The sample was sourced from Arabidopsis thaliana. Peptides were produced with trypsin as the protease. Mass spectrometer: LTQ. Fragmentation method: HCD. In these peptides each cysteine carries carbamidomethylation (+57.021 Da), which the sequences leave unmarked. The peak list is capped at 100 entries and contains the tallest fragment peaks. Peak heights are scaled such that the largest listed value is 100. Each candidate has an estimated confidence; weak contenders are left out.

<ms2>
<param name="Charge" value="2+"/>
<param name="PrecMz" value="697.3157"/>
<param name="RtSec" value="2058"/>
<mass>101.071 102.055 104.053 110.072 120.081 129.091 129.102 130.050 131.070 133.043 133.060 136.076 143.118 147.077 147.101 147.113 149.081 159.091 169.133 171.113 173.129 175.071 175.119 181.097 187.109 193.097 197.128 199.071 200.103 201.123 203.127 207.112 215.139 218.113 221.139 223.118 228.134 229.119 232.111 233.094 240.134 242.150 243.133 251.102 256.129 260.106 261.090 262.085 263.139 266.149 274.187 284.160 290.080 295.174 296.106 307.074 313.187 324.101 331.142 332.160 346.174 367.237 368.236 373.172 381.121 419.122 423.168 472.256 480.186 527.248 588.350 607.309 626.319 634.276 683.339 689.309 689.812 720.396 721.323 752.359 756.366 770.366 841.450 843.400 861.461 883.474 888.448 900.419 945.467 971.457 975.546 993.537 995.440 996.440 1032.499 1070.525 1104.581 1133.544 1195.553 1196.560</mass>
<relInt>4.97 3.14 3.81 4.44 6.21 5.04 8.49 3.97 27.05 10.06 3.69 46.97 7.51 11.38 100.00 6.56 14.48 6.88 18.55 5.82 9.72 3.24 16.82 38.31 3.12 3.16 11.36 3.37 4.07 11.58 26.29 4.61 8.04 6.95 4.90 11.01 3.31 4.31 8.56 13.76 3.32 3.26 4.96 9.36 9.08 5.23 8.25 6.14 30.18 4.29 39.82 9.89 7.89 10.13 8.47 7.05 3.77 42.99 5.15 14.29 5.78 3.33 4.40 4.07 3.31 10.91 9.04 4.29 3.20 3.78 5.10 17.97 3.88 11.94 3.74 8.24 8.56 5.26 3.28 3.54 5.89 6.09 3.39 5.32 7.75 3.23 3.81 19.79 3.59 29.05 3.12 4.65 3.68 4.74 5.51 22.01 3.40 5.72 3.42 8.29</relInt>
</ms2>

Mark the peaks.
120.08 (imm(F)), 133.04 (imm(C(cam))), 136.08 (imm(Y)), 175.12 (y1), 228.13 (internal-VAG), 274.19 (y2), 296.11 (a2), 324.10 (b2), 331.14 (internal-CVA), 423.17 (b3), 527.25 (y10-NH3²⁺), 756.37 (y6), 843.40 (y7), 900.42 (y8), 971.46 (y9), 1070.53 (y10)

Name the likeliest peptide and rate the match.
YCVAGSGYFDVR
Assignment confidence: very high